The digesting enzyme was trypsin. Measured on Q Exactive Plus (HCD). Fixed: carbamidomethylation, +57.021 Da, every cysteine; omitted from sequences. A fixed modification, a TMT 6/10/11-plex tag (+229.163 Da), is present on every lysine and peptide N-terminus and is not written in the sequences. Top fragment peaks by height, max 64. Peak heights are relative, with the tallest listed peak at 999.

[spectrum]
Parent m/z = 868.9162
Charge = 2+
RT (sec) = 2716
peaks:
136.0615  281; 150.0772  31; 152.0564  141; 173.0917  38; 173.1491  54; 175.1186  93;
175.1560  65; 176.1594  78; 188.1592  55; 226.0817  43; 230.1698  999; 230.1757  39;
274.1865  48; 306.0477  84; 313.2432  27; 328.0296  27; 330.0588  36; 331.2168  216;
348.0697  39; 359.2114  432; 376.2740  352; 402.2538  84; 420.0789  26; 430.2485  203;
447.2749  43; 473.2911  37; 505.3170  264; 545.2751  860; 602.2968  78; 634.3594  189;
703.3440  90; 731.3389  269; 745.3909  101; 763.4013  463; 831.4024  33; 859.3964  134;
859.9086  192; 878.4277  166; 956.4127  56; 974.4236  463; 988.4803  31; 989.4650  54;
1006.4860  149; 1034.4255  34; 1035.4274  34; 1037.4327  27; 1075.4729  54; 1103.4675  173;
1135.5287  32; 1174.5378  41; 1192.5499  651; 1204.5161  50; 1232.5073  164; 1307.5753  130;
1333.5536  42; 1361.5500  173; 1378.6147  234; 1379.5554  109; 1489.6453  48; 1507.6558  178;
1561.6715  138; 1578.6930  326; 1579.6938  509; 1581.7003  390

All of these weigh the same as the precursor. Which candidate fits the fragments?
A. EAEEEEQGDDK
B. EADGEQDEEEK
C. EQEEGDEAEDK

B, peptide EADGEQDEEEK.

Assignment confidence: 0.99
Fragment annotation:
230.1698  intact tag
331.2168  a1
359.2114  b1
376.2740  y1
402.2538  a2
430.2485  b2
505.3170  y2
545.2751  b3
602.2968  b4
634.3594  y3
703.3440  a5
731.3389  b5
745.3909  y4-H2O
763.4013  y4
831.4024  a6
859.3964  b6
859.9086  precursor-H2O++
878.4277  y5
956.4127  b7-H2O
974.4236  b7
988.4803  y6-H2O
989.4650  y6-NH3
1006.4860  y6
1075.4729  a8
1103.4675  b8
1135.5287  y7
1174.5378  y8-H2O
1192.5499  y8
1204.5161  a9
1232.5073  b9
1307.5753  y9
1333.5536  a10
1361.5500  b10
1378.6147  y10